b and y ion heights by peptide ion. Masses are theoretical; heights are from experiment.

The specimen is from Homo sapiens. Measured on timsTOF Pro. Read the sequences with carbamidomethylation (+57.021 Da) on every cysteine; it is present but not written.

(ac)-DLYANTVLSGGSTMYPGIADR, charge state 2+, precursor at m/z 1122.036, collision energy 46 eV
361.183: 517 (y3),
474.267: 576 (y4),
628.341: 999 (y6),
791.405: 542 (y7),
922.445: 872 (y8),
1023.493: 161 (y9),
1615.731: 406 (b15)

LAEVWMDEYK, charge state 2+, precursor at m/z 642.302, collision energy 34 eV
310.176: 749 (y2),
314.171: 882 (b3),
413.239: 741 (b4),
554.246: 999 (y4),
599.319: 749 (b5),
685.286: 849 (y5),
871.365: 624 (y6),
970.434: 716 (y7),
1099.476: 924 (y8),
1170.514: 408 (y9)

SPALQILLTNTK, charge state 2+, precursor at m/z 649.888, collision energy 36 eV
256.129: 691 (b3),
362.203: 876 (y3),
369.213: 623 (b4),
463.251: 413 (y4),
497.272: 968 (b5),
576.335: 358 (y5),
610.356: 419 (b6),
689.419: 857 (y6),
802.503: 906 (y7),
930.562: 407 (y8),
1043.646: 327 (y9),
1114.683: 999 (y10)